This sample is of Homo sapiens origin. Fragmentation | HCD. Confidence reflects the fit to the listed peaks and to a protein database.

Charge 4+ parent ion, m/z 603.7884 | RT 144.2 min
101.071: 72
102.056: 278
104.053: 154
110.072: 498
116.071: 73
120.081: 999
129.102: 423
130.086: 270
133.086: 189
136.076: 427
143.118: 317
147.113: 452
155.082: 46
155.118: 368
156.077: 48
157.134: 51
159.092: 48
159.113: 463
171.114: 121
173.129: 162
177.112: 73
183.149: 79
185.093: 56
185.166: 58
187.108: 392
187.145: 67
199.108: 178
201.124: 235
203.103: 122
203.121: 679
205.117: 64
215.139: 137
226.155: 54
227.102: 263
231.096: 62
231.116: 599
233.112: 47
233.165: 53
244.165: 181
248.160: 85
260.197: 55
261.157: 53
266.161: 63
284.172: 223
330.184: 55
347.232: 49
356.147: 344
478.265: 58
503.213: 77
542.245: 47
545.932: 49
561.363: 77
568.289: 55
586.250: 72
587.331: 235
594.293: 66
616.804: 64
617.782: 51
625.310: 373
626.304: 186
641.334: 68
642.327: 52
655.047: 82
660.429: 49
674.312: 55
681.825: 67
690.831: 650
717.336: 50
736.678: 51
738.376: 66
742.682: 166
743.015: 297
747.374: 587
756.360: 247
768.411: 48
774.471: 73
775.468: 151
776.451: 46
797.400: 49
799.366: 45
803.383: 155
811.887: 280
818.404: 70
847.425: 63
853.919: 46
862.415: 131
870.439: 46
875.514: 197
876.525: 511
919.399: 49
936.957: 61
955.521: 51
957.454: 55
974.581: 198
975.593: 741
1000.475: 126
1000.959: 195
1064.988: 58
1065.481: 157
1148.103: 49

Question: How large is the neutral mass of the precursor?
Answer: Neutral mass: 2411.124 Da; formula: (m/z − 1.00728) × 4.

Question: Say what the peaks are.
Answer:
147.113  y1 +K
284.172  y2 +H
594.293  y4 +FY
568.289  y8^2
625.310  y9^2 +N
690.831  y10^2 +M
747.374  y11^2 +I
811.887  y12^2 +E
862.415  y13^2 +T
1000.475  y15^2 +EF
742.682  y17^3 +PE
187.108  b2 +VS
542.245  b5 +PEE
919.399  b8 +FTE
1064.988  b17^2
129.102  y1-H2O
130.086  y1-NH3
266.161  y2-H2O
616.804  y9-NH3^2
681.825  y10-H2O^2
738.376  y11-H2O^2
803.383  y12-NH3^2
159.113  a2
356.147  internal PEE
503.213  internal PEEF
101.071  immonium Q
102.056  immonium E
104.053  immonium M
110.072  immonium H
120.081  immonium F
136.076  immonium Y
743.015  y17^3+i

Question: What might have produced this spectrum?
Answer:
1) VSPEEFTEIMNQREQFYHK, probability 99%

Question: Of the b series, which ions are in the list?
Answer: b2, b5, b8 and b17.